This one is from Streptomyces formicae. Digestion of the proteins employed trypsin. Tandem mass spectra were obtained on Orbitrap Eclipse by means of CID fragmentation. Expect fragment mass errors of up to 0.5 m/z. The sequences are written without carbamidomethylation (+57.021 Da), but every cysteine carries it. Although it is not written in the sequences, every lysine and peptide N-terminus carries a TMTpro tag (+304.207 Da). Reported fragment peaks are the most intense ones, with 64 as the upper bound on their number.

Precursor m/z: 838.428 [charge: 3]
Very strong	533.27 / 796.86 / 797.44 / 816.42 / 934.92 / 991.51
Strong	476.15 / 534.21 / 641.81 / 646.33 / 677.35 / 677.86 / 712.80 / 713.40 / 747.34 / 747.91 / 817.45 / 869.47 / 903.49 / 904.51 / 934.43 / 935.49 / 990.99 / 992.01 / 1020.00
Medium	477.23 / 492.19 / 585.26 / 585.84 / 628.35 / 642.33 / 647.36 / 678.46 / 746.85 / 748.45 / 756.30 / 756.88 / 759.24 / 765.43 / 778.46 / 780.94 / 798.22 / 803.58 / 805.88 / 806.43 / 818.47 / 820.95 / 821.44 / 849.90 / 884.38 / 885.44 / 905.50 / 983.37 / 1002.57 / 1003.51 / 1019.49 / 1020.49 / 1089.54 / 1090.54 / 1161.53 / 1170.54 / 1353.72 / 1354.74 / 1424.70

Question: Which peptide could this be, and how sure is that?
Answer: SYDDVVADLAASVSGLLGDDAR [0.99]

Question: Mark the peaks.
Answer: y4 (476.15); y5 (533.27); y6 (646.33); y8 (816.42); y9 (903.49); y10 (1002.57); y11 (1089.54); b5 (884.38); b6 (983.37); b8++ (585.26); b9++ (641.81); b10 (1353.72); b11 (1424.70); b11++ (712.80); b12++ (756.30); b13++ (805.88); b14++ (849.90); b16++ (934.92); b17++ (991.51); b18++ (1020.00); b21++ (1170.54); y6-H2O (628.35); y9-H2O (885.44); b12-H2O++ (747.34); b13-H2O++ (796.86); a3 (642.33); y4 isotope (477.23); y5 isotope (534.21); y6 isotope (647.36); y8 isotope (817.45); y9 isotope (904.51); b10 isotope (1354.74)

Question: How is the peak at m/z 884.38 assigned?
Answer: Peak m/z 884.38 -> b5: the first 5 residues (SYDDV), charge 1+.

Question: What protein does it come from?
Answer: Aldehyde dehydrogenase, PaaZ (KY5_4116c, A0A291QCD0), residues 369 to 390.

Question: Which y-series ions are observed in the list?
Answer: y4, y5, y6, y8, y9, y10 and y11.

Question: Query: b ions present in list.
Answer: b5, b6, b8, b9, b10, b11, b12, b13, b14, b16, b17, b18 and b21.